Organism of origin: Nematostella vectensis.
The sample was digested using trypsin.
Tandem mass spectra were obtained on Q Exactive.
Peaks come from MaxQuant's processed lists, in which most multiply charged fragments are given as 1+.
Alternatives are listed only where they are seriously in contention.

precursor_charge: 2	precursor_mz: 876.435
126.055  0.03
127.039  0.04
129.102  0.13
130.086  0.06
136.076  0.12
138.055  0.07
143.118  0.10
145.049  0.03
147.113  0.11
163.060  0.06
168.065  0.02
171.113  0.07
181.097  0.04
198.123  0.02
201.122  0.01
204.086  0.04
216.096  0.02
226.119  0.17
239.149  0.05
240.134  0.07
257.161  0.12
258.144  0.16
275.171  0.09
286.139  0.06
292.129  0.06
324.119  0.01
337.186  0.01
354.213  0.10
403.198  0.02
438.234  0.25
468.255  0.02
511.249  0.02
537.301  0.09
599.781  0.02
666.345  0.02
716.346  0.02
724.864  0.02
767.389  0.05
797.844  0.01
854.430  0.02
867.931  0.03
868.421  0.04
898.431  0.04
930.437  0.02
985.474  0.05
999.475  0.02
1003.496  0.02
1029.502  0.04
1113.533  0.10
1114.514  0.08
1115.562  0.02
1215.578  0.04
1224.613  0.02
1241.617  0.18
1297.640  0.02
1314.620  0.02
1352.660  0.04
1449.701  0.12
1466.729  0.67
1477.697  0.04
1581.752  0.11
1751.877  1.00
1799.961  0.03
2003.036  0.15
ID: GIDPQKNTMTEVYQK - very strong
PTMs: none | Chemical formula: C75H122N20O26S | Share of listed intensity explained: 59% | Backbone bonds with an ion: 11 of 14 | Protein match: Rab GDP dissociation inhibitor (NEMVEDRAFT_v1g163393, A7RW44) | Position in protein: 163-177 | Protein's organism: Nematostella vectensis | Observed mass: 1750.855 Da
Assignments: y12 1466.729, y3 438.234, y10 1241.617, internal PQ 226.119, a3 258.144, y1-18 129.102, Imm-Y 136.076, y2-18 257.161, y12-17 1449.701, y13 1581.752, y1 147.113, internal PQK 354.213, a2 143.118, y4 537.301, y2 275.171, b2 171.113, y1-17 130.086, b3 286.139, internal YQ 292.129, y6 767.389, b9 985.474, y11-17 1352.660, b13 1477.697, y7 898.431, b5 511.249, y8 999.475, y12-18^2 724.864, y5 666.345, internal PQKN 468.255, b8 854.430, internal PQ-28 198.123, internal NT 216.096